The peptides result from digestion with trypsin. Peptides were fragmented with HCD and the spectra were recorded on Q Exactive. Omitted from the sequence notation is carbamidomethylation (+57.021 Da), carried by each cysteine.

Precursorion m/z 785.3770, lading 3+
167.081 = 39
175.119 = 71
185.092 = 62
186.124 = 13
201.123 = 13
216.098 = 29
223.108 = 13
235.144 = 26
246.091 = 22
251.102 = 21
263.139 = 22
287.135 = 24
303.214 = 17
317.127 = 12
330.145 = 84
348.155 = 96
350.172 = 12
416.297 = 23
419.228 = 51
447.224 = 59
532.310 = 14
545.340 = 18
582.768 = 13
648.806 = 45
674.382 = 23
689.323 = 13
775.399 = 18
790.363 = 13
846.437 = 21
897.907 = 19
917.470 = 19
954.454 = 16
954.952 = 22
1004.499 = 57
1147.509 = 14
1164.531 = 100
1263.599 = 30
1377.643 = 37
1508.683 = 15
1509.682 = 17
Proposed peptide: PSYVLSGAAMNVCSNEEELKR (secure, 99%)
Calculated mass: 2353.1042 Da
Error: +2.1 ppm
Cleavages seen: 16 of 20
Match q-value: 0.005
Observed mass: 2353.109 Da
Residues the ladder does not order: P1-S2, S6-A8, N15-E16
Matched peaks: 167.081 b2-H2O+, 175.119 y1+, 185.092 b2+, 201.123 internal LS, 216.098 internal SGA, 223.108 internal SY-CO, 235.144 internal YV-CO, 246.091 internal MN, 251.102 internal SY, 263.139 internal YV, 287.135 internal SGAA, 303.214 y2+, 317.127 internal AMN, 330.145 b3-H2O+, 348.155 b3+, 350.172 internal SYV, 416.297 y3+, 419.228 a4+, 447.224 b4+, 545.340 y4+, 582.768 y9++, 674.382 y5+, 689.323 y11++, 775.399 b8+, 790.363 y13++, 846.437 b9+, 897.907 y16++, 917.470 y7+, 954.454 y17++, 954.952 y17++ isotope, 1004.499 y8+, 1147.509 y9-NH3+, 1164.531 y9+, 1263.599 y10+, 1377.643 y11+, 1508.683 y12+, 1509.682 y12+ isotope